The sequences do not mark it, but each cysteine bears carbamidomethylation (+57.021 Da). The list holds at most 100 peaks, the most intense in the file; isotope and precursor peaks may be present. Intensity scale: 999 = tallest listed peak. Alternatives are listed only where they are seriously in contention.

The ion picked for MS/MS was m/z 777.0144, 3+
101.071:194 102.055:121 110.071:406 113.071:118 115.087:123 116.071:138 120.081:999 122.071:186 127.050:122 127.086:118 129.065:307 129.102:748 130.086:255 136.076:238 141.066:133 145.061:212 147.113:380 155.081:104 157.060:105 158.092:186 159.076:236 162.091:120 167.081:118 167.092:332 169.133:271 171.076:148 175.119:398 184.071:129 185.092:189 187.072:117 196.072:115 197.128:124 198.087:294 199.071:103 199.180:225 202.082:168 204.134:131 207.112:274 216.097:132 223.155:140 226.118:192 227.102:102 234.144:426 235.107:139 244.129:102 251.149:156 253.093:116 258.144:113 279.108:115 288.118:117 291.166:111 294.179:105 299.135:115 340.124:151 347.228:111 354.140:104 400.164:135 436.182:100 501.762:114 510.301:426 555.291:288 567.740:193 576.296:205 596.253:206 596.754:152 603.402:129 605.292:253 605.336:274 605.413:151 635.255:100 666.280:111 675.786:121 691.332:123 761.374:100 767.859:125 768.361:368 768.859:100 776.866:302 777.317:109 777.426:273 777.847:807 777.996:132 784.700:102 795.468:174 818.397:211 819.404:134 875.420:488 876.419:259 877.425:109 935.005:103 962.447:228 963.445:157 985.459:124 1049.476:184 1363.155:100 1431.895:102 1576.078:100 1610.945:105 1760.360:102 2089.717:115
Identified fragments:
y1 147.113
y2 234.144
y3 347.228
y5 576.296
y7 761.374
y8 818.397
y9 875.420
y10 962.447
y11 1049.476
b2 235.107
b5 436.182
y1-H2O 129.102
y1-NH3 130.086
a2 207.112
int(SGG-H2O) 184.071
int(SGA-H2O) 198.087
int(SGG) 202.082
int(SGA) 216.097
imm. Q 101.071
imm. F 120.081
y8 iso1 819.404
y9 iso1 876.419
y9 iso2 877.425
y10 iso1 963.445
Possible sequences:
1) FSGGSGGSGAAGGTTGASSGGGQNDLSK (0.90)
Intensity explained: 33%
Protein match: KH domain containing protein (Bma-nova-1, A0A4E9FP06)
Protein positions: 427-454
Taxon: Brugia malayi
Residues whose order the peaks leave open: F1-S2, G3-S5, G6-A17, G22-Q23, N24-D25

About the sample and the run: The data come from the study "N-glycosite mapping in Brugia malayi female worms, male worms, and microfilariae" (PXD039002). The biological material was derived from Brugia malayi. The sample: material: microfilariae; time: microfilariae; treatment: PNGase F deglycosylation in 18O water; extract: total tryptic peptides (no enrichment). The peptides come from proteins digested with trypsin. The measurements used Q Exactive as the mass spectrometer and HCD for fragmentation.